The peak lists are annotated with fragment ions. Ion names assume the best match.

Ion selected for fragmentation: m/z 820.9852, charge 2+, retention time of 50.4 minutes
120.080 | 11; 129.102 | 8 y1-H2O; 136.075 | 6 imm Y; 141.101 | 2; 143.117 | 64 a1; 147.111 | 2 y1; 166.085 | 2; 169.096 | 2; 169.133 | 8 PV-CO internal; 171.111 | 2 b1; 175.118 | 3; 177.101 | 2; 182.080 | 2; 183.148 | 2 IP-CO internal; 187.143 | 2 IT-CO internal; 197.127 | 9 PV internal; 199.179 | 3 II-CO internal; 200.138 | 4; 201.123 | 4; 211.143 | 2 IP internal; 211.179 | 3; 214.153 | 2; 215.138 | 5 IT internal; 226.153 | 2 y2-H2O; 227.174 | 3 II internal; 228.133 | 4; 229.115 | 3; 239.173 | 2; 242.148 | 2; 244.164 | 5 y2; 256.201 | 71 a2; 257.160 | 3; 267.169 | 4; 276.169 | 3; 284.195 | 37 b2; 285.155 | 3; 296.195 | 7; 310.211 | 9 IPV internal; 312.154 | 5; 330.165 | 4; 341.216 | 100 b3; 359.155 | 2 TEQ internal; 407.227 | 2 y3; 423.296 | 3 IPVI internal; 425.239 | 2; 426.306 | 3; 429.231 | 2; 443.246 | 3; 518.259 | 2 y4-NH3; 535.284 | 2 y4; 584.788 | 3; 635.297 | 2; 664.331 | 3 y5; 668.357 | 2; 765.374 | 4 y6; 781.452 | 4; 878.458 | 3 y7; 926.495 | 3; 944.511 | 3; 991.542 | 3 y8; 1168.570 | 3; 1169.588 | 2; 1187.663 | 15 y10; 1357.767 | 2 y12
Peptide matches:
1. (+57.02)-ILGIPVIITEQYPK (very likely, 90%)
Modifications: carbamidomethylation on the N-terminus | Chemical formula: C78H129N17O21 | Theoretical neutral mass: 1639.9549 Da | Precursor mass error: +0.6 ppm | Share of listed intensity explained: 77% | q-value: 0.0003 | Measured neutral mass: 1639.956 Da | Order not fixed by the main ion series: P5-V6

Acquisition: Enzyme used for proteolysis: trypsin. The peptide ions were fragmented by HCD.